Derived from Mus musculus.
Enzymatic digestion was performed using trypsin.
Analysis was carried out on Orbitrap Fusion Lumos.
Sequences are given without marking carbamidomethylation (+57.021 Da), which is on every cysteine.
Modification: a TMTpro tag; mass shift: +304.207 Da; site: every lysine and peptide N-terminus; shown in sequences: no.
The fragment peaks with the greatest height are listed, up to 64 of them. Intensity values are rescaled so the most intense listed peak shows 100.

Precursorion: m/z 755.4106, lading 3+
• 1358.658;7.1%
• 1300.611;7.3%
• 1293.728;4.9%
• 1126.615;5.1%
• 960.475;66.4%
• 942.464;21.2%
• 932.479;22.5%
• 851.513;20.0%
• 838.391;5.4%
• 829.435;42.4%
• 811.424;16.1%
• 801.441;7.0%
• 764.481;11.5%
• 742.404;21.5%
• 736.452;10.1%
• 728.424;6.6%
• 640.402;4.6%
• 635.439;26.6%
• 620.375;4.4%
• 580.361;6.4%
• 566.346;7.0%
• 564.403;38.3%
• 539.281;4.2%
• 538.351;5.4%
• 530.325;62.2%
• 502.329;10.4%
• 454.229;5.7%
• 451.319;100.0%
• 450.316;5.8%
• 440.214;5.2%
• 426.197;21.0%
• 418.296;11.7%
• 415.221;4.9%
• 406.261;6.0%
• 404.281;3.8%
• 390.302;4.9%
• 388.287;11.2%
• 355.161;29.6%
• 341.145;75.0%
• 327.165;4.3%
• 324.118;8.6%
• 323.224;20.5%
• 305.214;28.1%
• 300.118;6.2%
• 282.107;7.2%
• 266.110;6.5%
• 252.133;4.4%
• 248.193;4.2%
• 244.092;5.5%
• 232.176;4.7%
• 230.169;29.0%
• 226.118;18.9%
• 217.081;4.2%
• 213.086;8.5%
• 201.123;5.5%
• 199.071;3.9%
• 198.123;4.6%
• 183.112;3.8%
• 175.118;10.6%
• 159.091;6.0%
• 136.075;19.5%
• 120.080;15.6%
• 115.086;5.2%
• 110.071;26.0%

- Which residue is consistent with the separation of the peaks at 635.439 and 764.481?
  A residue mass of 129.043, that of glutamate (E), matches the observed gap of 129.042.

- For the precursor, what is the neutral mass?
  It is 2263.210 Da, since (m/z − 1.00728) × 3 gives that value.

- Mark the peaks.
  451.319 y1, 564.403 y2, 635.439 y3, 764.481 y4, 851.513 y5, 530.325 b2, 742.404 b4, 829.435 b5, 960.475 b6, 1300.611 b9, 811.424 b5-H2O, 942.464 b6-H2O, 502.329 a2, 801.441 a5, 932.479 a6, 183.112 int LS-H2O, 198.123 int QP-CO, 199.071 int SE-H2O, 201.123 int LS, 213.086 int PD, 217.081 int SE, 226.118 int QP, 244.092 int QD, 282.107 int PDS-H2O, 300.118 int PDS, 341.145 int QPD, 454.229 int PQDL, 305.214 tag ion

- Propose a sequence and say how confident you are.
  PQPDSMPQDLSEALK
Match probability: 0.99